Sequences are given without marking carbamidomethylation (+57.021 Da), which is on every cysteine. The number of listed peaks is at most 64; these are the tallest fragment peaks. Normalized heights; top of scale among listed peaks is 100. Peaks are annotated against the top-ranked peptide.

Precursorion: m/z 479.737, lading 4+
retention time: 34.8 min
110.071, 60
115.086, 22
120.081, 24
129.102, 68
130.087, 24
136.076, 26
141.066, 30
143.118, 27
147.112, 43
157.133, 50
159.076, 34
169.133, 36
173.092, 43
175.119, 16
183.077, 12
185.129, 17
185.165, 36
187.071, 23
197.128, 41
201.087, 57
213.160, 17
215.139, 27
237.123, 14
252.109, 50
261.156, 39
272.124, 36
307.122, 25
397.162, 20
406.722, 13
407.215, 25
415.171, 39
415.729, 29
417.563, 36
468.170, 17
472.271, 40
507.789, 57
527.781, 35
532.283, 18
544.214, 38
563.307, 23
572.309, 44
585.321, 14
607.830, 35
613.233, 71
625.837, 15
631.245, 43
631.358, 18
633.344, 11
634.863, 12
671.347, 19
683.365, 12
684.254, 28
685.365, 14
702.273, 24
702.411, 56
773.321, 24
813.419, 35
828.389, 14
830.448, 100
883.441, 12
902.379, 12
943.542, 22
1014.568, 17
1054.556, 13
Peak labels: 147.112 (y(1) +K); 261.156 (y(2) +N); 532.283 (y(4) +RD); 631.358 (y(5) +V); 830.448 (y(7) +QA); 415.729 (y(7)^2+); 943.542 (y(8) +I); 472.271 (y(8)^2+); 1014.568 (y(9) +A); 507.789 (y(9)^2+); 572.309 (y(10)^2+ +E); 607.830 (y(11)^2+ +A); 252.109 (b(2) +HN); 415.171 (b(3) +Y); 544.214 (b(4) +E); 631.245 (b(5) +S); 773.321 (b(7) +AA); 828.389 (b(15)^2+); 129.102 (y(1)-H2O); 130.087 (y(1)-NH3); 685.365 (y(6)-NH3); 813.419 (y(7)-NH3); 406.722 (y(7)-H2O^2+); 407.215 (y(7)-NH3^2+); 563.307 (y(10)-H2O^2+); 397.162 (b(3)-H2O); 613.233 (b(5)-H2O); 307.122 (b(5)-H2O^2+); 141.066 (internal SA-H2O); 157.133 (internal AI-CO); 159.076 (internal SA); 173.092 (internal AE-CO); 183.077 (internal AE-H2O); 185.129 (internal AI); 201.087 (internal AE); 272.124 (internal AAE); 110.071 (imm. H); 136.076 (imm. Y)
Leading candidate: HNYESAAEAIQAVRDNK
Est. probability: 99%
Modifications: none
Elemental formula: C80H126N26O29
Monoisotopic mass: 1914.9184 Da
Bond coverage: 13 of 16

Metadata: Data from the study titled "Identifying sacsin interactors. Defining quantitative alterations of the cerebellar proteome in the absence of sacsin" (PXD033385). Species listed for the study: Homo sapiens and Mus musculus. Mouse cerebellum lysed in 8 M urea, in-solution trypsin digestion, label-free nLC-ESI-MS/MS on Orbitrap Exploris 480; sacsin immunoprecipitation eluates from differentiated SH-SY5Y cells analysed on Q Exactive HF. Sample details: strain: C57BL/6; material: cerebellum; genotype: wild type; extract: whole tissue lysate (8 M urea); method: Orbitrap Exploris 480. The peptides result from digestion with trypsin. Fragmentation mode: HCD.